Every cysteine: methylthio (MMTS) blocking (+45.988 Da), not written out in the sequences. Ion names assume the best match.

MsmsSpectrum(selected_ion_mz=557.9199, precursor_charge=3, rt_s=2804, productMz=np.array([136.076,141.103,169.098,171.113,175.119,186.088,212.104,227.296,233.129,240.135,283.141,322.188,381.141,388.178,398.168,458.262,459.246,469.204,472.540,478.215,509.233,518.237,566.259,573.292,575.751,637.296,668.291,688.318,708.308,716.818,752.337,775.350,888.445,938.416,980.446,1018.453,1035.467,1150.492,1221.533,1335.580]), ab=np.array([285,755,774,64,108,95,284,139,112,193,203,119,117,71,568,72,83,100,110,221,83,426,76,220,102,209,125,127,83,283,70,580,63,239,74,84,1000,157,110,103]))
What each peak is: 175.119 y1, 322.188 y2, 459.246 y3, 573.292 y4, 688.318 y5, 775.350 y6, 388.178 y6²⁺, 938.416 y7, 1035.467 y8, 518.237 y8²⁺, 1150.492 y9, 575.751 y9²⁺, 1221.533 y10, 1335.580 y11, 668.291 y11²⁺, 716.818 y12²⁺, 478.215 y12³⁺, 752.337 y13²⁺, 169.098 b2, 240.135 b3, 637.296 b7, 509.233 y8-H2O²⁺, 708.308 y12-NH3²⁺, 141.103 a2, 186.088 int. NA, 212.104 int. PN, 283.141 int. APN, 398.168 int. PNAD, 566.259 int. PAPNAD, 136.076 Imm-Y
Top hit: APAPNADPYSDNHFR
Match confidence: 99%
Modified residues: none
Calculated monoisotopic mass: 1670.7437 Da
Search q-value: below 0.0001
Organism: Arabidopsis thaliana
Neutral mass: 1670.738 Da
Residues whose order the peaks leave open: A1-P2

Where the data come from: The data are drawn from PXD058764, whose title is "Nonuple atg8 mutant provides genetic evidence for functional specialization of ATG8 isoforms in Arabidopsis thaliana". Species sampled: Arabidopsis thaliana. The peptides result from digestion with trypsin. Instrument: Orbitrap Exploris 480, HCD.